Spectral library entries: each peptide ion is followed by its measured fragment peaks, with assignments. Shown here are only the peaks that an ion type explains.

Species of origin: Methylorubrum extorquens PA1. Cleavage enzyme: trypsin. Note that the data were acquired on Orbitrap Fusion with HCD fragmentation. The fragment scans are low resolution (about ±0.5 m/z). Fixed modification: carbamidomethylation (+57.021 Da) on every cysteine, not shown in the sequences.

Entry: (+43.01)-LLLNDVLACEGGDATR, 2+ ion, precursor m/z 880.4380
• 129.1   22% [a1]
• 157.1   29% [b1]
• 175.1   15% [y1]
• 270.2   100% [b2]
• 347.3   23% [y3]
• 383.3   64% [b3]
• 576.5   32% [y6]
• 612.4   63% [b5]
• 613.6   12% [b5 iso1]
• 683.6   11% [a6]
• 693.5   9% [b6-H2O]
• 694.6   17% [b6-NH3]
• 705.5   25% [y7]
• 706.6   13% [y7 iso1]
• 711.5   40% [b6]
• 824.6   8% [b7]
• 848.5   8% [y8-NH3]
• 865.6   52% [y8]
• 866.7   15% [y8 iso1]
• 871.5   9% [precursor-H2O++]
• 936.5   75% [y9]
• 937.6   21% [y9 iso1]
• 1049.6   54% [y10]
• 1050.6   8% [y10 iso1]
• 1263.7   15% [y12]
• 1377.8   15% [y13]
P(correct): 0.90

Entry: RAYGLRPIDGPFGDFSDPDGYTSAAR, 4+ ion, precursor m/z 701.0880
• 120.1   35% [immonium F]
• 404.3   15% [y4]
• 469.5   51% [y9++]
• 505.4   38% [y5]
• 506.3   13% [y5 iso1]
• 522.1   22% [b9++]
• 550.5   29% [b10++]
• 672.5   35% [b12++]
• 717.7   4% [b6]
• 725.5   22% [y7]
• 726.5   9% [y7 iso1]
• 758.6   100% [b14++]
• 800.2   9% [b22+++]
• 829.4   21% [b23+++]
• 832.3   29% [b15++]
• 840.6   29% [y8]
• 875.8   18% [b16++]
• 933.0   34% [b17++]
• 937.6   28% [y9]
• 1042.7   9% [b9]
• 1052.7   4% [y10]
P(correct): 0.99

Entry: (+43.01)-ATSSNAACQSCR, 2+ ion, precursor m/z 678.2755
• 115.0   7% [b1]
• 175.0   17% [y1]
• 188.1   13% [a2]
• 198.1   16% [b2-H2O]
• 216.0   25% [b2]
• 285.1   73% [b3-H2O]
• 303.2   15% [b3]
• 335.2   23% [y2]
• 372.1   41% [b4-H2O]
• 373.3   12% [b4-H2O iso1]
• 390.1   17% [b4]
• 422.2   64% [y3]
• 486.3   15% [b5-H2O]
• 504.2   9% [b5]
• 550.3   52% [y4]
• 558.3   31% [b6-NH3]
• 570.9   11% [y10++]
• 575.3   48% [b6]
• 576.4   11% [b6 iso1]
• 621.4   10% [y11++]
• 646.4   12% [b7]
• 693.3   15% [y5-NH3]
• 710.4   98% [y5]
• 711.3   14% [y5 iso1]
• 781.5   100% [y6]
• 852.5   36% [y7]
• 853.5   9% [y7 iso1]
• 966.5   36% [y8]
• 967.5   13% [y8 iso1]
• 1053.6   28% [y9]
• 1054.7   10% [y9 iso1]
• 1140.6   7% [y10]
P(correct): 0.90